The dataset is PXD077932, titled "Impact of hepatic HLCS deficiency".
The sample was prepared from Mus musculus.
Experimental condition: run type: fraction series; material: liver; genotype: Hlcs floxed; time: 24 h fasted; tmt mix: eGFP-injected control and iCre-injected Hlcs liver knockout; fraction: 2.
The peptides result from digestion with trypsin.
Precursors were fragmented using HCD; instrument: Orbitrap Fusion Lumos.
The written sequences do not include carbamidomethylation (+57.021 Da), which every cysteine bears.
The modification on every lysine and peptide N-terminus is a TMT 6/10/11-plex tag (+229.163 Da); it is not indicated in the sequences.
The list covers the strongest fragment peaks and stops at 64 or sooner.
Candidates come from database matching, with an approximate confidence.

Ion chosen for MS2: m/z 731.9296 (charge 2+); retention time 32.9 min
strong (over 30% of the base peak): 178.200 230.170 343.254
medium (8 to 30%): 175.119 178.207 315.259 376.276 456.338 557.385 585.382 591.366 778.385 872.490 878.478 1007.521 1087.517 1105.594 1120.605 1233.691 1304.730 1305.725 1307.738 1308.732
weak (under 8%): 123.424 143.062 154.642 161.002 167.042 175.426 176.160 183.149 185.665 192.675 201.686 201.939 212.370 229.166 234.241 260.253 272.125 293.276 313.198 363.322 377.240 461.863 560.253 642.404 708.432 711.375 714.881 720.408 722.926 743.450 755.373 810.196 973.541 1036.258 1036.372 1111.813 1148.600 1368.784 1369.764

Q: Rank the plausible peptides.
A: ILEGTETNK
Reliability: 99%

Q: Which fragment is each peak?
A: 230.170 [tag ion], 315.259 [a1+], 343.254 [b1+], 376.276 [y1+], 456.338 [b2+], 557.385 [a3+], 585.382 [b3+], 591.366 [y3+], 642.404 [b4+], 720.408 [y4+], 722.926 [p-H2O++], 743.450 [b5+], 872.490 [b6+], 878.478 [y6+], 973.541 [b7+], 1007.521 [y7+], 1120.605 [y8+]